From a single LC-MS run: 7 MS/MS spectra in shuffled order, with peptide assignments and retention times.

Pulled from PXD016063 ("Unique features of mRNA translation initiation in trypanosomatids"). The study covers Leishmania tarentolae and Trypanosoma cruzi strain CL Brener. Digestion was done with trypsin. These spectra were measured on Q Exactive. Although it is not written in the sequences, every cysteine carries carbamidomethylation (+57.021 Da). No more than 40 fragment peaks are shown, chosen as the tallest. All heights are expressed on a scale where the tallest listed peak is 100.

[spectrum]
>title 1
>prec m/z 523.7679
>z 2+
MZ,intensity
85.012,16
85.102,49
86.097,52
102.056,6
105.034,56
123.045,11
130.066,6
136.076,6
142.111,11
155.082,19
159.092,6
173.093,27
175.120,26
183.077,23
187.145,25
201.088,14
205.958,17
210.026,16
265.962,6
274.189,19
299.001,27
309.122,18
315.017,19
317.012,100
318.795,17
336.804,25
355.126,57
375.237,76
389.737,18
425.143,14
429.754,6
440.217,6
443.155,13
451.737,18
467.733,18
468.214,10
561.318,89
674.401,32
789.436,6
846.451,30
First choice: EAGDLWTVR
Estimated confidence: high
Peak annotations: 86.097 is Imm-L/I; 102.056 is a1; 159.092 is Imm-W; 173.093 is a2; 175.120 is y1; 183.077 is b2-H2O; 201.088 is b2; 274.189 is y2; 355.126 is b4-H2O; 375.237 is y3; 468.214 is b5-H2O; 561.318 is y4; 674.401 is y5; 789.436 is y6; 846.451 is y7
tR = 90.5 min

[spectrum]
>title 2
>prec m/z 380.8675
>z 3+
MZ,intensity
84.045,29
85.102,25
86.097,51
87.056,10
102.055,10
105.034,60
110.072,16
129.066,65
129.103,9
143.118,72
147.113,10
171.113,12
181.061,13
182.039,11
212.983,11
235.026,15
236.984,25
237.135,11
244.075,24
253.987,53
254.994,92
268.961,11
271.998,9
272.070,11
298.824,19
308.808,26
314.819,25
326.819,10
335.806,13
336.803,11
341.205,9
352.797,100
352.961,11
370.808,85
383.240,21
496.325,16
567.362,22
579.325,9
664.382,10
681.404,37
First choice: ECGINALHVK
Estimated confidence: high
Peak annotations: 84.045 is Imm-E-H2O; 86.097 is Imm-L/I; 87.056 is Imm-N; 102.055 is a1; 110.072 is Imm-H; 129.103 is y1-H2O; 147.113 is y1; 272.070 is b2-H2O; 341.205 is y6(2+); 383.240 is y3; 496.325 is y4; 567.362 is y5; 664.382 is y6-NH3; 681.404 is y6
tR = 56.5 min

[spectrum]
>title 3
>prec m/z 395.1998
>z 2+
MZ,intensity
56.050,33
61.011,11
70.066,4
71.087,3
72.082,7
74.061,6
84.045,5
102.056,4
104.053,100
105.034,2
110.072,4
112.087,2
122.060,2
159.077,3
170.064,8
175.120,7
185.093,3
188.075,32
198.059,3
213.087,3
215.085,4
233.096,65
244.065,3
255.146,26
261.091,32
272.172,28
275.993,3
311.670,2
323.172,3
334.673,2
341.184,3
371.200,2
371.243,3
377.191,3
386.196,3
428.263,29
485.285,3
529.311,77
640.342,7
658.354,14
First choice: METGVPR
Estimated confidence: high
Peak annotations: 70.066 is Imm-P; 72.082 is Imm-V; 74.061 is Imm-T; 84.045 is Imm-E-H2O; 102.056 is Imm-E; 104.053 is Imm-M; 112.087 is Imm-R-NH3; 159.077 is internal TG; 175.120 is y1; 233.096 is a2; 255.146 is y2-NH3; 261.091 is b2; 272.172 is y2; 371.243 is y3; 386.196 is prec-H2O(2+); 428.263 is y4; 529.311 is y5; 640.342 is y6-H2O; 658.354 is y6
tR = 36.4 min

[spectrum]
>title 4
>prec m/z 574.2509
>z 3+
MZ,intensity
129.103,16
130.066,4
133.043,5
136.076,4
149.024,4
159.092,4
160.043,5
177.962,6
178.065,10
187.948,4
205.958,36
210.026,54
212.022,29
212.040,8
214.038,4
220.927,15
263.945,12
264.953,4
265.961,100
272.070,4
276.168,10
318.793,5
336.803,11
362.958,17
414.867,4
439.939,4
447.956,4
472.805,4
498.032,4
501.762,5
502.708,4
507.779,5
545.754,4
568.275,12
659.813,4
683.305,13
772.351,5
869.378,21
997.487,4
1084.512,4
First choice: CQNYASKWDYETR
Estimated confidence: high
Peak annotations: 133.043 is a1; 136.076 is Imm-Y; 159.092 is Imm-W; 272.070 is b2-NH3; 276.168 is y2; 568.275 is y4; 659.813 is y10(2+); 683.305 is y5; 772.351 is y12-NH3(2+); 869.378 is y6; 997.487 is y7; 1084.512 is y8
tR = 72.2 min

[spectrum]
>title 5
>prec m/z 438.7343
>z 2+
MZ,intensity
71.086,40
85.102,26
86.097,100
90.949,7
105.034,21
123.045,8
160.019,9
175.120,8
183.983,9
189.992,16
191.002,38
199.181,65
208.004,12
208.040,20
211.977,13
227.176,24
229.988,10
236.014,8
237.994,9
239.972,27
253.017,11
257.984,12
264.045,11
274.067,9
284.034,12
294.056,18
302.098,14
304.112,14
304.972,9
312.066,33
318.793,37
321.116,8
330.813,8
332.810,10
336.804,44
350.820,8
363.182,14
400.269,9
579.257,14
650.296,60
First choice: LLASEGMR
Estimated confidence: fairly high
Peak annotations: 86.097 is Imm-L/I; 175.120 is y1; 199.181 is a2; 227.176 is b2; 363.182 is y3; 579.257 is y5; 650.296 is y6
tR = 50.4 min

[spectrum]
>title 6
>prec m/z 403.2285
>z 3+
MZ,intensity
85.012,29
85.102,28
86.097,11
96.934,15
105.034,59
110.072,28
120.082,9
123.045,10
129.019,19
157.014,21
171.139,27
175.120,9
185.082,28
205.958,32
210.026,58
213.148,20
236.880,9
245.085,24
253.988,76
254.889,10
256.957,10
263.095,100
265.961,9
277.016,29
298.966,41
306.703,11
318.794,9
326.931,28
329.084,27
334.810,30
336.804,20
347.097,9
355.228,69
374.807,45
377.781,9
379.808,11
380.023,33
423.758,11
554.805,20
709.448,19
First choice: VDFHPPALRR
Estimated confidence: high
Peak annotations: 86.097 is Imm-L/I; 110.072 is Imm-H; 120.082 is Imm-F; 175.120 is y1; 306.703 is y5(2+); 355.228 is y6(2+); 423.758 is y7(2+); 554.805 is y9(2+); 709.448 is y6
tR = 68.4 min

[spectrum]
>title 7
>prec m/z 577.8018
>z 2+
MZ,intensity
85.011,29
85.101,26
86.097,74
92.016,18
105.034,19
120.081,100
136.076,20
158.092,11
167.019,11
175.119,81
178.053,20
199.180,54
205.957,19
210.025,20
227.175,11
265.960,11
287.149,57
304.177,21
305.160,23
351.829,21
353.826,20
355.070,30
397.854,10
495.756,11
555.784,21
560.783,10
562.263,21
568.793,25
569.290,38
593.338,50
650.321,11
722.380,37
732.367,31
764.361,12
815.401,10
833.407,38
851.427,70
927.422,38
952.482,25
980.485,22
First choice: FREEGLTFR
Estimated confidence: high
Peak annotations: 86.097 is Imm-L/I; 120.081 is Imm-F; 158.092 is y1-NH3; 175.119 is y1; 287.149 is b2-NH3; 304.177 is b2; 305.160 is y2-NH3; 495.756 is y8-NH3(2+); 562.263 is b4; 568.793 is prec-H2O(2+); 569.290 is prec-NH3(2+); 593.338 is y5; 722.380 is y6; 732.367 is b6; 815.401 is b7-H2O; 833.407 is b7; 851.427 is y7; 952.482 is a8; 980.485 is b8
tR = 75.3 min